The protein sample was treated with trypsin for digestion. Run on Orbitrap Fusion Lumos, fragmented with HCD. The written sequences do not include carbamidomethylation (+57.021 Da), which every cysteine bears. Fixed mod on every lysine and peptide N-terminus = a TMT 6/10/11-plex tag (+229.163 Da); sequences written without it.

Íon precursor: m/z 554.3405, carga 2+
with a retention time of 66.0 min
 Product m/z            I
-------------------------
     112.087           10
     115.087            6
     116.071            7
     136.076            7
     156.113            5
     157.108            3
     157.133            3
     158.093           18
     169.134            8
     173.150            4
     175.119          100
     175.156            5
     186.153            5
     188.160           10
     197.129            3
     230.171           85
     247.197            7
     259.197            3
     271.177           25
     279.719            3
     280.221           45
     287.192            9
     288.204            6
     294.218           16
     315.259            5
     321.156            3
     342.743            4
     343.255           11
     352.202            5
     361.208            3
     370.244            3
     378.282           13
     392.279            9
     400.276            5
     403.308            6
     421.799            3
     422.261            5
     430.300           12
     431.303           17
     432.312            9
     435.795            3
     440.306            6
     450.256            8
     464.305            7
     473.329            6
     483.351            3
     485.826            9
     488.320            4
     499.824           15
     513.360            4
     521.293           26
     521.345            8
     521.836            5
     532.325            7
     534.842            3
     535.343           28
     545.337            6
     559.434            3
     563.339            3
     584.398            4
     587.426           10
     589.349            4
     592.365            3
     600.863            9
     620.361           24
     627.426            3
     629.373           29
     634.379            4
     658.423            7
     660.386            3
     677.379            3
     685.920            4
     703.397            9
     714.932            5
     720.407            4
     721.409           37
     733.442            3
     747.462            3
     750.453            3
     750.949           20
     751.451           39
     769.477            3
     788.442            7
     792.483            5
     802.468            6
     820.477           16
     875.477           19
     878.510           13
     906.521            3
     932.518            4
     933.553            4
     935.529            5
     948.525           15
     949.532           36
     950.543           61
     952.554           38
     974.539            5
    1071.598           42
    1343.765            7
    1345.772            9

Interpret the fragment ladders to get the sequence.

At charge 2+, a precursor m/z of 554.3405 gives a neutral mass of 1106.666 Da.

y ladder, read from the C-terminal end, beginning with water plus a proton (19.018):
y1 175.119: +156.101 = R
y2 288.204: +113.085 = L/I
y4 488.320: +200.116 = a gap that could be L/I + S, or T + V
y6 658.423: +170.103 = a gap that could be A + V, or G + L/I
Intact peptide (MH+) less the final y ion: 449.25 = a gap that could be G + Y, after taking off the terminal +229.16

The b ladder begins at 1.007 (a proton) and is read from the N-terminus:
b1 287.192: +286.185 = G with the terminal +229.16
b2 450.256: +163.064 = Y
b3 521.293: +71.037 = A
b4 620.361: +99.068 = V
b5 721.409: +101.048 = T
b6 820.477: +99.068 = V
b7 933.553: +113.076 = L/I
Taking water and the last b ion from MH+ leaves 156.11 = R

Peptide: GYAVTVLR | calculated mass: 1106.665 Da. The ladders do not distinguish L from I.

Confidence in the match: high
Assigned peaks: 175.119 -> y1; 288.204 -> y2; 488.320 -> y4; 658.423 -> y6; 287.192 -> b1; 450.256 -> b2; 521.293 -> b3; 620.361 -> b4; 721.409 -> b5; 820.477 -> b6; 933.553 -> b7; 157.108 -> y1-H2O; 158.093 -> y1-NH3; 271.177 -> y2-NH3; 370.244 -> y3-NH3; 703.397 -> b5-H2O; 802.468 -> b6-H2O; 259.197 -> a1; 422.261 -> a2; 592.365 -> a4; 792.483 -> a6; 545.337 -> prec-H2O(2+); 112.087 -> imm R-NH3; 136.076 -> imm Y; 230.171 -> tag ion
Probably mixed in: KPVSGAAMGLIR [z=3] - 589.349 -> y5; 660.386 -> y6; 788.442 -> y8; 875.477 -> y9; 974.539 -> y10; 1071.598 -> y11